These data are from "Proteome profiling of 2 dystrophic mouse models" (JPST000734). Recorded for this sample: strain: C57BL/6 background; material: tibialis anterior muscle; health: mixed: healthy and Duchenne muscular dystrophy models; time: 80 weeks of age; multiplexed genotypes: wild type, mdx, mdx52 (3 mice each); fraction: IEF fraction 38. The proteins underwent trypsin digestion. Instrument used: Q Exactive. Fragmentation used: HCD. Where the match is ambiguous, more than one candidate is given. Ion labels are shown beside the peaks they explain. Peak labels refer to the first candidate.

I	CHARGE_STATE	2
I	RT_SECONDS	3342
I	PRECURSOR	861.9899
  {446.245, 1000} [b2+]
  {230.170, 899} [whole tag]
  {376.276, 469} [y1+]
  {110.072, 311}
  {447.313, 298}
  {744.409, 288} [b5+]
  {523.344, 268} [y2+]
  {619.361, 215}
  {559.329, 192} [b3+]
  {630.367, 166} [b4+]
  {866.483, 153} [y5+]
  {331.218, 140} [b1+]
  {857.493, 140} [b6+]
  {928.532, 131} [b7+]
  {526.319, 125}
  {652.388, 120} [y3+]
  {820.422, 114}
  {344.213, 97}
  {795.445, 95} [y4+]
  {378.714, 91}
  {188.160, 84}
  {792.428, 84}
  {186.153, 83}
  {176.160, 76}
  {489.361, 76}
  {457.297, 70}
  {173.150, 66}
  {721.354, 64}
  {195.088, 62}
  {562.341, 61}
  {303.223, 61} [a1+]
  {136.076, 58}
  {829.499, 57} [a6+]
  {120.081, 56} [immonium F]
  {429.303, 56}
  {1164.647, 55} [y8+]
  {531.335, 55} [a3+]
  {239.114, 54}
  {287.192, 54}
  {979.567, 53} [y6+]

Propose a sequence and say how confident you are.
[TMT6plex]-TDIANLAE[Methyl]EFK[TMT6plex] (90%)

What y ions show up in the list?
y1, y2, y3, y4, y5, y6 and y8.

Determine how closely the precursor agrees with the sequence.
m/z calculated: 861.9875. Resulting error: +2.7 ppm.

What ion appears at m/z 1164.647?
For m/z 1164.647, the assignment is y8+: the last 8 residues (ANLAEEFK), charge 1+.

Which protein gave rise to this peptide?
Aconitate hydratase, mitochondrial (Aco2, Q99KI0), residues 313 to 323.